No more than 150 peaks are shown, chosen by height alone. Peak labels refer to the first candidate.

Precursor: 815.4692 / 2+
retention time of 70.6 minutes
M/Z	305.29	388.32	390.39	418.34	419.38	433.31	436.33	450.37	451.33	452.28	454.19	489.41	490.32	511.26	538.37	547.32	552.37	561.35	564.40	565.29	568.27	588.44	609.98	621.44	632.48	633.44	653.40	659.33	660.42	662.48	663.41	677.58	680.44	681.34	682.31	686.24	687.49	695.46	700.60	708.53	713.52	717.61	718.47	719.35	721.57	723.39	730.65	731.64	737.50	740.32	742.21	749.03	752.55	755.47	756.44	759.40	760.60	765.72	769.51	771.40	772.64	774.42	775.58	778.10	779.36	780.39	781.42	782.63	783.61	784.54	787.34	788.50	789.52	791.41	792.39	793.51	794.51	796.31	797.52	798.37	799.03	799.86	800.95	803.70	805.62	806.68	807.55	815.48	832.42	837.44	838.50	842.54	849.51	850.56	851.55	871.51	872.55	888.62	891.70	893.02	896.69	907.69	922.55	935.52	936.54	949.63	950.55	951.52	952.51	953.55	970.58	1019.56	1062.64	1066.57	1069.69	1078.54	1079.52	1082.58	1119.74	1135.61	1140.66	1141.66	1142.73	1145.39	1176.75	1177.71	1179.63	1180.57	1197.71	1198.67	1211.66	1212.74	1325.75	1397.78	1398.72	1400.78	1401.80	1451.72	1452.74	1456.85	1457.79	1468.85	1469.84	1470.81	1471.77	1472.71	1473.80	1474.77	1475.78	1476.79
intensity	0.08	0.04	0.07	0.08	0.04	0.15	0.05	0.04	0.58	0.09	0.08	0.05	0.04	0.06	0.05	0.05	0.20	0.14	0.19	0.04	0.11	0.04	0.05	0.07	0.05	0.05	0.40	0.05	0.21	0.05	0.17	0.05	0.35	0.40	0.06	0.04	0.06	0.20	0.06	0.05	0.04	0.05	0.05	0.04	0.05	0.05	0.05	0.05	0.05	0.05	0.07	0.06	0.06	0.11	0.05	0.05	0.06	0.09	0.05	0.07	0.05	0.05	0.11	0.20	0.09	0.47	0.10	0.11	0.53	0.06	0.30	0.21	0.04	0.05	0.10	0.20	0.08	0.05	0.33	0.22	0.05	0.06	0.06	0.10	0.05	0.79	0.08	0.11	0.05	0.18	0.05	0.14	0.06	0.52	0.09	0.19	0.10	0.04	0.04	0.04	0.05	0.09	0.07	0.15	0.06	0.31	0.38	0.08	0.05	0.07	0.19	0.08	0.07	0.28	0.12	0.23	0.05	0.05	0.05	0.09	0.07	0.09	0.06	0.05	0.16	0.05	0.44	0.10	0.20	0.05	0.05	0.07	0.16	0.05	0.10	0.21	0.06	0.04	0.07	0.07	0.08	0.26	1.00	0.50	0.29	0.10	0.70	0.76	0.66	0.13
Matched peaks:
433.31 → y1-18
451.33 → y1
452.28 → y1 isotope
454.19 → b1
511.26 → b2
552.37 → y2
568.27 → b3
653.40 → a4
662.48 → y3-18
663.41 → y3-17 or b4-18
680.44 → y3
681.34 → b4
682.31 → b4 isotope
775.58 → y4-18
780.39 → b5
781.42 → b5 isotope
793.51 → y4
794.51 → y4 isotope
806.68 → precursor-18^2+
837.44 → b6
838.50 → b6 isotope
850.56 → y5
851.55 → y5 isotope
922.55 → a7
949.63 → y6
950.55 → b7
951.52 → b7 isotope
1062.64 → y7
1078.54 → b8
1079.52 → b8 isotope
1119.74 → y8
1176.75 → y9
1177.71 → y9 isotope
1179.63 → b9
1180.57 → b9 isotope
Candidate sequences:
  (tmtpro)-C(mmts)GGIVGIQTK(tmtpro) - 0.99
Modified residues: a TMTpro tag on the N-terminus, methylthio (MMTS) blocking on C1 and a TMTpro tag on K10; Calculated mass: 1628.9239 Da; Precursor error: -0.0 ppm; Matched intensity: 35%; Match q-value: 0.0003; Protein match: Gasdermin-E (GSDME, O60443)

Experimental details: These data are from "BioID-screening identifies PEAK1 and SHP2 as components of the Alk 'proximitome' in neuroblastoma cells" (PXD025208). In terms of species, the sample is from Homo sapiens. Sample details: strain: neuroblastoma cell line expressing inducible ALK-BirA*; material: cells; extract: streptavidin pull-down of biotinylated proteins. Digestion of the proteins employed trypsin. Tandem mass spectra were obtained on Orbitrap Fusion Lumos by means of CID fragmentation. Fragment m/z values are accurate only to about 0.5.